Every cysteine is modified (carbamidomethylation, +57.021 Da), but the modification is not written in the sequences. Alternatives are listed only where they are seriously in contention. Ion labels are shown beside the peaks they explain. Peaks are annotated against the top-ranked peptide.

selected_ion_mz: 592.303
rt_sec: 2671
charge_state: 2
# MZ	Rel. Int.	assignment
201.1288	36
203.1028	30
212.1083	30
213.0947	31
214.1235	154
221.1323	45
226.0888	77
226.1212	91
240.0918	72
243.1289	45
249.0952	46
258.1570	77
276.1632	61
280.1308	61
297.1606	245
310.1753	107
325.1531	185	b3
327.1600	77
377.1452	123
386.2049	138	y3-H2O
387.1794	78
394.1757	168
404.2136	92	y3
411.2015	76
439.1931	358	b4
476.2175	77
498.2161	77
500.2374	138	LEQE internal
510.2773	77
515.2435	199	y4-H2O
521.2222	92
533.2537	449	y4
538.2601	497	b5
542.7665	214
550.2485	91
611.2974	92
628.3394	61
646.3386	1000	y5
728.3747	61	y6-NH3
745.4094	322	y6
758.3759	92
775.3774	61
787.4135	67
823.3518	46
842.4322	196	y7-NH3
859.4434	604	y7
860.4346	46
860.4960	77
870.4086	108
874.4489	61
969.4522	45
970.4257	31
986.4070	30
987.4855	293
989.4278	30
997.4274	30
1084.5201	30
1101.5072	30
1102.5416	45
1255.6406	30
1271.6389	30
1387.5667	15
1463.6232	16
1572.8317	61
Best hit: [Gln->pyro-Glu]-QNVNVLEQEK
How sure: secure, 99%
Elemental formula: C50H82N14O19
Calculated monoisotopic mass: 1182.5881 Da
Backbone bonds with an ion: 5 of 9
Observed mass: 1182.591 Da
Residues whose order the peaks leave open: Q1-V3, Q8-K10

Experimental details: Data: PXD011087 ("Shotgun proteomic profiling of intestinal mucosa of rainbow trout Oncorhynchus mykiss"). Organism of origin: Oncorhynchus mykiss. Conditions of this sample: material: posterior intestinal mucosa; treatment: Yersinia ruckeri biotype 1 (CSF007-82) bath exposure; time: 3 days post exposure; extract: FASP tryptic digest. The digest was prepared with trypsin. Data were collected on TripleTOF 5600.